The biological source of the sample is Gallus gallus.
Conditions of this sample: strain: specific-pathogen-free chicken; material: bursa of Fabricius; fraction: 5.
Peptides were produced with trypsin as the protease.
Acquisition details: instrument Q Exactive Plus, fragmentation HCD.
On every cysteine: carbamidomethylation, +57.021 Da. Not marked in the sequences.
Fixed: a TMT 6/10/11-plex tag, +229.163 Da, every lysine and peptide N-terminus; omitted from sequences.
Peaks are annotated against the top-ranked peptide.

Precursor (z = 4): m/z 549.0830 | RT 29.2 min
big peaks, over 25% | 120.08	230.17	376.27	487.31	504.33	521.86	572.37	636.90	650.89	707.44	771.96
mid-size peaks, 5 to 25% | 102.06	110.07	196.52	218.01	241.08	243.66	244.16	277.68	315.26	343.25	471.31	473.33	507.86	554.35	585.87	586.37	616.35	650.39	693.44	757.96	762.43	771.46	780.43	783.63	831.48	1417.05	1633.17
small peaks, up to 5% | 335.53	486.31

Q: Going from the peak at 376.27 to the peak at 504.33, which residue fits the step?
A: The residue matching the gap of 128.06 is glutamine (Q), residue mass 128.06.

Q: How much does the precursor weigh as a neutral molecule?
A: From (m/z − 1.00728) × 4 we get 2192.303 Da.

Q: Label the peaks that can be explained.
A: 376.27 = y1+ | 504.33 = y2+ | 780.43 = y4+ | 343.25 = b1+ | 471.31 = b2+ | 572.37 = b3+ | 521.86 = b5++ | 586.37 = b6++ | 650.89 = b7++ | 707.44 = b8++ | 771.96 = b9++ | 487.31 = y2-NH3+ | 244.16 = y2-NH3++ | 762.43 = y4-H2O+ | 554.35 = b3-H2O+ | 315.26 = a1+ | 102.06 = E immonium | 120.08 = F immonium | 230.17 = intact tag

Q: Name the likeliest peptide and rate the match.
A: LQTLKEELEFQK
ID confidence: near certain, 99%

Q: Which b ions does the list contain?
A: b1, b2, b3, b5, b6, b7, b8 and b9.

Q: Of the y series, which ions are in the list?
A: y1, y2 and y4.